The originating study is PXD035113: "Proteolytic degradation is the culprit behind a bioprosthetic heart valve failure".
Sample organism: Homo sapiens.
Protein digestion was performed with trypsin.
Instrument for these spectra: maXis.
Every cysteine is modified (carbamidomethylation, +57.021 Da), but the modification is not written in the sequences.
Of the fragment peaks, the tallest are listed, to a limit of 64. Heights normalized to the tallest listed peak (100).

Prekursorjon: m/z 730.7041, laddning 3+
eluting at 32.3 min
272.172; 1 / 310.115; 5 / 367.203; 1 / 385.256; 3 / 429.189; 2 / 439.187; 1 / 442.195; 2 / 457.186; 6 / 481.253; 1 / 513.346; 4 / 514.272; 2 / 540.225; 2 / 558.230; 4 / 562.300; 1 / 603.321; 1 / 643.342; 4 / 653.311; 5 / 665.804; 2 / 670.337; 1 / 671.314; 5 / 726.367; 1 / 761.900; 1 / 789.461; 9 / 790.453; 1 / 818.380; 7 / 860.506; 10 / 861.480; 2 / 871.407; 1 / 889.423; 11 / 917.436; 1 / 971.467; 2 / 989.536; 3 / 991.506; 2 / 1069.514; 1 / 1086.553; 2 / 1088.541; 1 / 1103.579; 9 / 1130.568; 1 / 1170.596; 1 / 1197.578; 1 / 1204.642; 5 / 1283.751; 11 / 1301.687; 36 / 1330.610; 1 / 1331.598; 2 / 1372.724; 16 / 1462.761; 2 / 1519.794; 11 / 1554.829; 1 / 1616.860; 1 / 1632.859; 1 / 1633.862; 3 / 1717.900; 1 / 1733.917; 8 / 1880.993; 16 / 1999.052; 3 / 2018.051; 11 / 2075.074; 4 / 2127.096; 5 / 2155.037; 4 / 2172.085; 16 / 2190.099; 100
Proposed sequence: DGHFTLFAPTNEAFEKLPR, probability 99%
Monoisotopic mass: 2189.0906 Da
Precursor mass error: -0.0 ppm
Neutral mass: 2189.090 Da
Order taken from the database: F14-E15, P18-R19
Annotation: 272.172 is y2+; 385.256 is y3+; 513.346 is y4+; 789.461 is y6+; 860.506 is y7+; 989.536 is y8+; 1103.579 is y9+; 1204.642 is y10+; 1301.687 is y11+; 1372.724 is y12+; 1519.794 is y13+; 1632.859 is y14+; 1733.917 is y15+; 1880.993 is y16+; 2018.051 is y17+; 2075.074 is y18+; 310.115 is b3+; 457.186 is b4+; 558.230 is b5+; 671.314 is b6+; 818.380 is b7+; 889.423 is b8+; 1330.610 is b12+; 665.804 is b12++; 1086.553 is y9-NH3+; 540.225 is b5-H2O+; 653.311 is b6-H2O+; 871.407 is b8-H2O+; 1069.514 is b10-H2O+; 429.189 is a4+; 2190.099 is p+; 442.195 is int. PTNE; 1633.862 is y14+ M+1